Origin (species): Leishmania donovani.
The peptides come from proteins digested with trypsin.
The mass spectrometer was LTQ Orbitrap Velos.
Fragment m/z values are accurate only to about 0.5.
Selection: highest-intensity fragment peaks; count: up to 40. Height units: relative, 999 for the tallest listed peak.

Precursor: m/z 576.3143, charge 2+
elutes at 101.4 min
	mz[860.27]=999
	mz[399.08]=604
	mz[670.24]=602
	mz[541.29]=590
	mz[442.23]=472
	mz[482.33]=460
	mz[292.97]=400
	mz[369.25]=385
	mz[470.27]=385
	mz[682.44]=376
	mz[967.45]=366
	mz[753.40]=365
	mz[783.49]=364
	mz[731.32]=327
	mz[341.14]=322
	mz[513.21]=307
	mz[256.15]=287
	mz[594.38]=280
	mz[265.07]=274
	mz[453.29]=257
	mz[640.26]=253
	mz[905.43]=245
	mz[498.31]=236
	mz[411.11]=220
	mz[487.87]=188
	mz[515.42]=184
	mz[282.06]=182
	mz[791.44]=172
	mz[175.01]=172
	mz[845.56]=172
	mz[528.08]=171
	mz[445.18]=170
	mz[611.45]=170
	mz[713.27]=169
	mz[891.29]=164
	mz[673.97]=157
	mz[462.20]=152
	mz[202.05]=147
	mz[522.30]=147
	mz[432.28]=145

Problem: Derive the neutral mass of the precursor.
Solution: 1150.614 Da, where the mass equals 2 times (m/z − 1.00728).

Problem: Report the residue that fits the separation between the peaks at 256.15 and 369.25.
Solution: The match is leucine or isoleucine (L/I): gap 113.10, residue mass 113.08.

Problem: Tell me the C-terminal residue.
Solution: Glutamate, i.e. E.

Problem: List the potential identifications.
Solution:
1) IAALLEAAGGHE | 90%

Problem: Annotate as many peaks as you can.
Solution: {"y4+": 399.08, "y5+": 470.27, "y6+": 541.29, "y7+": 670.24, "y8+": 783.49, "y10+": 967.45, "b3+": 256.15, "b4+": 369.25, "b5+": 482.33, "b6+": 611.45, "b7+": 682.44, "b8+": 753.40}

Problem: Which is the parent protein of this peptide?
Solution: Ankyrin repeats (3 copies) family protein (CGC20_30905, A0A504WT03), residues 215 to 226; number of other genes with the same peptide: 2.

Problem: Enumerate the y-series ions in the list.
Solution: y4, y5, y6, y7, y8 and y10.

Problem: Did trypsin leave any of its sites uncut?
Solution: No.

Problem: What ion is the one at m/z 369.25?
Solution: The signal at m/z 369.25 corresponds to b4+, namely the first 4 residues (IAAL), charge 1+.